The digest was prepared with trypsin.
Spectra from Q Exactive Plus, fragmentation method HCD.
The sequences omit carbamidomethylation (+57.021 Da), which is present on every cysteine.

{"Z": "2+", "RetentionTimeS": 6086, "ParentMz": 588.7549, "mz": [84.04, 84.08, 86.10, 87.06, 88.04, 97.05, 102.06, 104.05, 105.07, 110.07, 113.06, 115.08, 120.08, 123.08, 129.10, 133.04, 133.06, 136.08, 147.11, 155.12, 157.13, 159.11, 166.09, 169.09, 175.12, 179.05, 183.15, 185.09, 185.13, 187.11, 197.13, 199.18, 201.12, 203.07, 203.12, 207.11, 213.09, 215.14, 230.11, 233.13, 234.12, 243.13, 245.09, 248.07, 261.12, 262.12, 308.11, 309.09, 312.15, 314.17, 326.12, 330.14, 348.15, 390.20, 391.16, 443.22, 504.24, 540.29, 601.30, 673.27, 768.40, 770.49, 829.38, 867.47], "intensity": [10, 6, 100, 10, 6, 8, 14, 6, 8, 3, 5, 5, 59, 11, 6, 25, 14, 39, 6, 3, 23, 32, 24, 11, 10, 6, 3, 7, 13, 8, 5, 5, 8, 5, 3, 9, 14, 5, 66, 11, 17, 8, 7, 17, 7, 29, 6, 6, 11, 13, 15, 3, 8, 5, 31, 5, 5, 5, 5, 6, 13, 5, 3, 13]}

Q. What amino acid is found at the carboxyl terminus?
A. Phenylalanine, written F.

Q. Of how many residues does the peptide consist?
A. Its length is 9 residues.

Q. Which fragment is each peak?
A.
  86.10 immonium L/I
  120.08 immonium F
  136.08 immonium Y
  391.16 b3
  262.12 b2
  133.04 immonium C(cam)
  166.09 y1
  234.12 a2
  248.07 internal SC
  326.12 y2
  102.06 immonium E
  233.13 internal PY-28
  84.04 immonium E-18
  87.06 a1
  348.15 internal PYS
  243.13 internal EL
  245.09 b2-17
  261.12 internal PY
  308.11 y2-18
  673.27 y5
  601.30 b5
  504.24 b4
  215.14 internal EL-28
  390.20 internal FEL
  330.14 internal PYS-18

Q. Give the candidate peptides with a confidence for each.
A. NFELPYSCF (almost certain)

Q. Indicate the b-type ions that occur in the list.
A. b2, b3, b4 and b5.